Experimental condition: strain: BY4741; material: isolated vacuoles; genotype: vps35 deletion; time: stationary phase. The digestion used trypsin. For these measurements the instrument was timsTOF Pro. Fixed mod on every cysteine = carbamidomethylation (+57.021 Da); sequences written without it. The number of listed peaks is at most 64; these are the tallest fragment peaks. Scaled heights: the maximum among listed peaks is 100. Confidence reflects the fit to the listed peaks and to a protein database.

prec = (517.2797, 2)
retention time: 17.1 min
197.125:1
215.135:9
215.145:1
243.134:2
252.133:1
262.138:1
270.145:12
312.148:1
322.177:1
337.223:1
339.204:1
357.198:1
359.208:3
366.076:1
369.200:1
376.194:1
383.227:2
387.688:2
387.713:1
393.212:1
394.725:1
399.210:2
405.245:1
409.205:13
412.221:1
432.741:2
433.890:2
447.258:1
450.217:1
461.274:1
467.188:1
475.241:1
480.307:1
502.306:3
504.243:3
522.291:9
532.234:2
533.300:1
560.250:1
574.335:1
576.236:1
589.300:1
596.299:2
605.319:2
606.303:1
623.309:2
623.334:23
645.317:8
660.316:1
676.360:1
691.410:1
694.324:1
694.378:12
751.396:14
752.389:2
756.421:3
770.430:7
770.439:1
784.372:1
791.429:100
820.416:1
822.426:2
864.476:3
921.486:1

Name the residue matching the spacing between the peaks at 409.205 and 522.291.
With a residue mass of 113.084, leucine or isoleucine (L/I) matches the gap of 113.086.

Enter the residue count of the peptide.
9 residues in total.

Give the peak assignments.
215.135: a2 | 243.134: b2 | 252.133: internal PAT-18 | 262.138: y2 | 270.145: internal PAT | 322.177: b3-18 | 383.227: internal IPAT | 393.212: b4-18 | 409.205: y3 | 522.291: y4 | 605.319: y5-18 | 606.303: y5-17 | 623.334: y5 | 676.360: y6-18 | 694.378: y6 | 791.429: y7

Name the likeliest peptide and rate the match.
EIPATIFDK (confidence 0.99)

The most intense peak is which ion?
What appears at m/z 791.429 is y7, namely the last 7 residues (PATIFDK), charge 1+.

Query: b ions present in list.
b2.

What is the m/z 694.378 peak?
m/z 694.378 is assigned as y6, that is, the last 6 residues (ATIFDK), charge 1+.

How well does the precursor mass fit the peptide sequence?
The calculated value is m/z 517.2819, and the resulting error is -4.2 ppm.